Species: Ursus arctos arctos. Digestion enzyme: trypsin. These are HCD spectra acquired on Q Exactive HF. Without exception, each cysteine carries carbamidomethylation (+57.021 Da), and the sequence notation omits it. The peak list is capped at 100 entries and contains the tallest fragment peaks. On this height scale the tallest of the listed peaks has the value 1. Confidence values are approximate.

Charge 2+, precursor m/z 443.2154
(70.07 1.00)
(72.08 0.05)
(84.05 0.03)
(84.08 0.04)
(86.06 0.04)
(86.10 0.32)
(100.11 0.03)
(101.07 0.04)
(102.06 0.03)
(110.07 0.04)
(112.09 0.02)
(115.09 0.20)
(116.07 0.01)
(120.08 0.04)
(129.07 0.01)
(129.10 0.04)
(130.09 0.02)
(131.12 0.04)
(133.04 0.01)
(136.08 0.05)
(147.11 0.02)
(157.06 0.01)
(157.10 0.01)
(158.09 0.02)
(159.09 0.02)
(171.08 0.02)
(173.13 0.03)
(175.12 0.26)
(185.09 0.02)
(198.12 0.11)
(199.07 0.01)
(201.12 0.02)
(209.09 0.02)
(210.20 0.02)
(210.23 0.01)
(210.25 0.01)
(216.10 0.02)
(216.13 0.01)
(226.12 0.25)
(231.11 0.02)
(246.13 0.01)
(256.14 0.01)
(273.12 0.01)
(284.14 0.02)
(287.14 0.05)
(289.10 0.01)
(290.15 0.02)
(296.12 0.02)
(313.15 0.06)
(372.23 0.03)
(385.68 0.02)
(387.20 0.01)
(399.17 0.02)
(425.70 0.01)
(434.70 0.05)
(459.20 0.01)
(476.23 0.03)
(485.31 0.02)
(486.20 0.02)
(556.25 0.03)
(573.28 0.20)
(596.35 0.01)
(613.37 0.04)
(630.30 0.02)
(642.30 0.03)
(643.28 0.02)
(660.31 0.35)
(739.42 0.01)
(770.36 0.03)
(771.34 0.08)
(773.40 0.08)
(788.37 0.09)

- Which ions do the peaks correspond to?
  y_1 +R (175.12), y_2 +D (290.15), y_3 +W (476.23), y_4 +P (573.28), y_4^2+ (287.14), y_5 +S (660.31), y_6 +Q (788.37), b_2 +PQ (226.12), b_3 +S (313.15), y_1-NH3 (158.09), y_2-NH3 (273.12), y_3-NH3 (459.20), y_4-NH3 (556.25), y_5-H2O (642.30), y_5-NH3 (643.28), y_6-H2O (770.36), y_6-NH3 (771.34), y_6-H2O^2+ (385.68), b_2-NH3 (209.09), b_3-NH3 (296.12), a_2 (198.12), precursor-NH3^2+ (434.70), SP-CO internal (157.10), SP internal (185.09), QS internal (216.10), PW-CO internal (256.14), PW internal (284.14), PWD internal (399.17), SPWD internal (486.20), immonium P (70.07), immonium Q-NH3 (84.05), immonium Q (101.07), immonium R-NH3 (112.09), immonium W (159.09)

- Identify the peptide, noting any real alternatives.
  #1 PQSPWDR (prob. 0.99)

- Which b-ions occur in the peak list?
  b2 and b3.